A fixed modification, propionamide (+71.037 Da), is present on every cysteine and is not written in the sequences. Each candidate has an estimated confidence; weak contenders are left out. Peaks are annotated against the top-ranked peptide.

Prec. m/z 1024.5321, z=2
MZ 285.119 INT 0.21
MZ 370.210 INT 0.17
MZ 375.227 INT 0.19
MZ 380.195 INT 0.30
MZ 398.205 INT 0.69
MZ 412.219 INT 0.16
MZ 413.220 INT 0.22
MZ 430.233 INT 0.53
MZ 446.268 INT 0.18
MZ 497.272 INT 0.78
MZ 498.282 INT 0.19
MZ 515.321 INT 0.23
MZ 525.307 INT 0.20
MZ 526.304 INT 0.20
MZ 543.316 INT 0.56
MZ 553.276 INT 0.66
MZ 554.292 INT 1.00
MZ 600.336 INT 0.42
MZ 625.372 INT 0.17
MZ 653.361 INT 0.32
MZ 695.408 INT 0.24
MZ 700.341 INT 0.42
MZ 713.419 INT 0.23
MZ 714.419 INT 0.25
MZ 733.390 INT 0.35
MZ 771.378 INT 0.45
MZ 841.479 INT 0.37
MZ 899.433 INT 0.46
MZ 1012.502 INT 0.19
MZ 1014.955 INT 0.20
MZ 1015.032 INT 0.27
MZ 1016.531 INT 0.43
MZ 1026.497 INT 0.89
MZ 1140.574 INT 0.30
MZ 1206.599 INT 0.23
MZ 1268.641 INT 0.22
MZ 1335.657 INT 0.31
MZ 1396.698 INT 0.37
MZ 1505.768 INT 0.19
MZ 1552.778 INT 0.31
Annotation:
375.227: y3 +VEK
446.268: y4 +A
733.390: y6 +CL
553.276: y10++
1206.599: y11 +T
1335.657: y12 +Q(deam)
1505.768: y14 +GI
430.233: b5
543.316: b6 +I
600.336: b7 +G
713.419: b8 +I
412.219: b5-H2O
525.307: b6-H2O
695.408: b8-H2O
515.321: a6
Rank 1: LGSTAIGIQ(deam)TSEGVCLAVEK, high, 85% or none of these, very low, 15%
Modified residues: deamidation on Q9; Formula: C87H150N22O32S; Theoretical neutral mass: 2047.0507 Da; Precursor mass error: -0.5 ppm; Share of listed intensity explained: 33%; Protein: Proteasome subunit alpha type-5 (PSMA5, P28066); Residues: 33-52; Precursor neutral mass: 2047.050 Da; Residues whose order the peaks leave open: L1-A5, S11-V14, C15-L16, V18-K20

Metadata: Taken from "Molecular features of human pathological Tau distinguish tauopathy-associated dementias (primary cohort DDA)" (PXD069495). Sample: Homo sapiens. Recorded for this sample: material: cerebral cortex; clinical group: chronic traumatic encephalopathy; extract: sarkosyl-insoluble fraction. Digestion protease: trypsin. The peptides were measured on timsTOF Pro.